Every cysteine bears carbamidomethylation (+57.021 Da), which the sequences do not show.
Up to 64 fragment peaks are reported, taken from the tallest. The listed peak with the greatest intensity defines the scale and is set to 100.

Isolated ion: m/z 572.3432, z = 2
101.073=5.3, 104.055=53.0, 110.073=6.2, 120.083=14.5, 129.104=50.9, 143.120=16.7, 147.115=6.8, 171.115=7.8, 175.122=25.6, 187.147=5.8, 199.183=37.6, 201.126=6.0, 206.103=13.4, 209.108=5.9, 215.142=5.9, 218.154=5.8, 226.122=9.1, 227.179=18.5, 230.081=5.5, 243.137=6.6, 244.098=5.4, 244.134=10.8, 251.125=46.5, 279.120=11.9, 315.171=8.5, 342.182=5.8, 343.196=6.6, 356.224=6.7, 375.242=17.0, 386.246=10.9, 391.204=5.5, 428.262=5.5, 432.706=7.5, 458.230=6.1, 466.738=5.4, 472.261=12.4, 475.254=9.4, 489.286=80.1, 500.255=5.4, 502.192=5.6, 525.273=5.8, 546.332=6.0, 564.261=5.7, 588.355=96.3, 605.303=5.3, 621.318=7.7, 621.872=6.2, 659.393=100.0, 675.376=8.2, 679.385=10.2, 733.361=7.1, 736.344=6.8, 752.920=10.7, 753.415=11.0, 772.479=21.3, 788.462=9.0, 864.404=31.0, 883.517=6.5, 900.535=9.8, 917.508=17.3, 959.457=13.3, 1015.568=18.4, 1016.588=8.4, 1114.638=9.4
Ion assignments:
| m/z | ion |
|---|---|
| 129.104 | y1-H2O+ |
| 147.115 | y1+ |
| 199.183 | a2+ |
| 201.126 | y2-NH3+ |
| 218.154 | y2+ |
| 227.179 | b2+ |
| 315.171 | y3-NH3+ |
| 356.224 | b3+ |
| 546.332 | y5+ |
| 675.376 | y6+ |
| 788.462 | y7+ |
| 917.508 | y8+ |
Match: LLEIETLNAK
Match probability: 90%
Mods: none
Matched intensity: 18%

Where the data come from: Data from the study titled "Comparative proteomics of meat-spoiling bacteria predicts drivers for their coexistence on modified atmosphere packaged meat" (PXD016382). Conditions of this sample: material: bacterial cells; medium: meat simulation medium; time: exponential growth phase. The proteins had been digested by trypsin. Precursors were fragmented using HCD; instrument: Q Exactive HF-X.